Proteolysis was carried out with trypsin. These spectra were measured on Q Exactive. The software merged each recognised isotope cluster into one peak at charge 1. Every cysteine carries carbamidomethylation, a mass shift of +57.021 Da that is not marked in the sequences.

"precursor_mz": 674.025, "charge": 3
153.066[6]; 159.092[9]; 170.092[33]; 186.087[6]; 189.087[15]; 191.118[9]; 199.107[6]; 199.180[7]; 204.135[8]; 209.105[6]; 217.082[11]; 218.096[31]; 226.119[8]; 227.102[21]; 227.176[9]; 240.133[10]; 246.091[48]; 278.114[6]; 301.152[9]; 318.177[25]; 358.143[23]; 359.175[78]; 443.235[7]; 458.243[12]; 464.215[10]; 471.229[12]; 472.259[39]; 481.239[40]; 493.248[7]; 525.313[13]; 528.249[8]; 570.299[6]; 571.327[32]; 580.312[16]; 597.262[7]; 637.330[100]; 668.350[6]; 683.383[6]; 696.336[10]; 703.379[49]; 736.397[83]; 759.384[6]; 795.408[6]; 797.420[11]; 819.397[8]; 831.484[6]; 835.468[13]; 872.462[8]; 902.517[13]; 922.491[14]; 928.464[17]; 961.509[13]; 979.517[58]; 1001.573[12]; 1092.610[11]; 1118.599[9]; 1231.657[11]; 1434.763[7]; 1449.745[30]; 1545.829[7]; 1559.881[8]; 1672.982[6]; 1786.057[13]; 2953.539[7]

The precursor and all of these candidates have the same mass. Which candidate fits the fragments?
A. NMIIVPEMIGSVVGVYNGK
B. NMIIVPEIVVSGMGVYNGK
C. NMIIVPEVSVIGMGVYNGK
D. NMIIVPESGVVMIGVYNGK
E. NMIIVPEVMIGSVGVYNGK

Selected: A, NMIIVPEMIGSVVGVYNGK. Match counts for b and y ions: 17 for A, 11 for B, 11 for C, 11 for D and 12 for E.

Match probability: 99%
Identified fragments: y2 +GK (204.135), y3 +N (318.177), y4 +Y (481.239), y5 +V (580.312), y6 +G (637.330), y7 +V (736.397), y8 +V (835.468), y9 +S (922.491), y10 +G (979.517), y11 +I (1092.610), y14 +PEM (1449.745), b2 +NM (246.091), b3 +I (359.175), b4 +I (472.259), b5 +V (571.327), b7 +PE (797.420), b8 +M (928.464), y3-NH3 (301.152), y4-NH3 (464.215), y10-H2O (961.509), a2 (218.096), p-NH3 3+ (668.350), int(PE-CO) (199.107), int(II-CO) (199.180), int(PE) (227.102), int(II) (227.176), int(YN) (278.114), int(PEM) (358.143), int(PEMI) (471.229), int(PEMIG) (528.249)